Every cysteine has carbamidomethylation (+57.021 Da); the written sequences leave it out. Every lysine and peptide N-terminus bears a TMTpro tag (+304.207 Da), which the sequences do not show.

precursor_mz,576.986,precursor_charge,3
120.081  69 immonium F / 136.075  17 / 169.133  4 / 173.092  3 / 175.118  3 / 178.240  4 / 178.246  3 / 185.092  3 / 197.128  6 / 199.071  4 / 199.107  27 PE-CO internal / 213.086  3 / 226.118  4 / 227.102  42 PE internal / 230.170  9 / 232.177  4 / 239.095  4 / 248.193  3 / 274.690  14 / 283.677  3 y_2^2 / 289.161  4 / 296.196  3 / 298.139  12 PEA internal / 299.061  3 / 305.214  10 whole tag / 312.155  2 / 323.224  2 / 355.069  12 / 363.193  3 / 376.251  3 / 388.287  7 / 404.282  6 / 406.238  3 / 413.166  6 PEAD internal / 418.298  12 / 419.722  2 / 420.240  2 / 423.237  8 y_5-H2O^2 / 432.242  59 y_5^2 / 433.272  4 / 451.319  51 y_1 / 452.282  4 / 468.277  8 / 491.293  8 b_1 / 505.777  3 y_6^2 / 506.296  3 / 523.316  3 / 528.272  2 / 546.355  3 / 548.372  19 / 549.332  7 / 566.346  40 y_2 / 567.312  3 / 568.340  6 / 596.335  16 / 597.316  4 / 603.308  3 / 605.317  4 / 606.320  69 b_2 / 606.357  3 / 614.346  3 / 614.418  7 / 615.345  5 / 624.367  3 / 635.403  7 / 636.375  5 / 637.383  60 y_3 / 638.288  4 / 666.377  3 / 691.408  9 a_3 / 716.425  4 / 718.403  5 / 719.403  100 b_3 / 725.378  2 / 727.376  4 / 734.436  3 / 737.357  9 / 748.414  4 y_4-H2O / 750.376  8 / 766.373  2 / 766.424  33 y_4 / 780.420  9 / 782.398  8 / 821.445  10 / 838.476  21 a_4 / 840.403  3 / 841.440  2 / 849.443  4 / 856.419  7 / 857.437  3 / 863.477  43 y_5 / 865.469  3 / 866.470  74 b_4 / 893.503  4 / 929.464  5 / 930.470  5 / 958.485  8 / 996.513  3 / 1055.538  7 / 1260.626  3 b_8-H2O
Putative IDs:
1. WDLFPEADK (confidence 99%)
Modified residues: only the fixed ones
Chemical formula: C69[13C]14H123N13[15N]4O22
Intensity explained: 65%
Bonds covered: 8 of 8
Cleavage: one end was not made by the enzyme
Residues the ladder does not order: none

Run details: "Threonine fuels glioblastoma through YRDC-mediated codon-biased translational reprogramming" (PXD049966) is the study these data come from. Source species: Homo sapiens. Sample details: strain: GSC456; material: glioblastoma stem cells; health: glioblastoma; fraction: 04. Digestion protease: trypsin. Data were collected with HCD fragmentation on Orbitrap Fusion Lumos.